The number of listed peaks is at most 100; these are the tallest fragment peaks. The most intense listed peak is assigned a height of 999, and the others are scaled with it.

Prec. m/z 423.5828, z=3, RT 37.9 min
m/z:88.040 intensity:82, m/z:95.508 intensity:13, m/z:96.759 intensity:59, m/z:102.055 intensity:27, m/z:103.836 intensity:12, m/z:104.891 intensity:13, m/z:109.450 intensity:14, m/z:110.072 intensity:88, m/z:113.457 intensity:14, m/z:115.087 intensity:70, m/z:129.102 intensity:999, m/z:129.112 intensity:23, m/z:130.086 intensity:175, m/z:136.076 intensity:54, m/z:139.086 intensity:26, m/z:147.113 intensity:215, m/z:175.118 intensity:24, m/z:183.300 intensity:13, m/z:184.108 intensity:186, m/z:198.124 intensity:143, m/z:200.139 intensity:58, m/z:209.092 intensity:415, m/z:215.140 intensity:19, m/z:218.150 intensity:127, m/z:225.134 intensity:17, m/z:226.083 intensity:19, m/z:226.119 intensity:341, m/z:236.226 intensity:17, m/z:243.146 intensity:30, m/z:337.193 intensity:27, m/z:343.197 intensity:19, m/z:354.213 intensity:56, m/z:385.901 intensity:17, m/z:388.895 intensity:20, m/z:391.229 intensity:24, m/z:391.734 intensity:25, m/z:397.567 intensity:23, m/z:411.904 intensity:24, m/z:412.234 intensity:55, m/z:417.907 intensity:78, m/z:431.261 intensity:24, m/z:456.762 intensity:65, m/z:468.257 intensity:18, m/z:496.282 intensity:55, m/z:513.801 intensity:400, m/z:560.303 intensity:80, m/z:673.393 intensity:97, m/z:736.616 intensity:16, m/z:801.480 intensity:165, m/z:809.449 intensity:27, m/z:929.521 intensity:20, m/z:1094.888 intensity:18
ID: NKPQKLENVAK
Match confidence: 99%
Mods: none; Chemical formula: C55H97N17O17; Monoisotopic mass: 1267.7248 Da; Error: +1.4 ppm; Matched intensity: 65%; Bond coverage: 7 of 10; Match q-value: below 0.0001; Order not fixed by the main ion series: N1-K2, P3-Q4, N8-V9
Matched peaks:
ion	m/z
Imm-E	102.055
y_1-H2O	129.102
y_1-NH3	130.086
y_1	147.113
y_2-H2O	200.139
y_2	218.150
b_2-H2O	225.134
b_2-NH3	226.119
b_2	243.146
y_6(2+)	337.193
int KPQ	354.213
p-NH3(3+)	417.907
y_4	431.261
y_8-NH3(2+)	456.762
b_4	468.257
y_9(2+)	513.801
y_5	560.303
y_6	673.393
y_7	801.480

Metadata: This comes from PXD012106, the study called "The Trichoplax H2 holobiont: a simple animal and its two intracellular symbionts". Sample organism: Trichoplax sp. H2. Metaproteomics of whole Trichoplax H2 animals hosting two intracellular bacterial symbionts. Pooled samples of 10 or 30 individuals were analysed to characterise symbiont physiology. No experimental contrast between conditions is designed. Enzyme used for proteolysis: trypsin. Mass spectrometer Q Exactive, fragmentation HCD.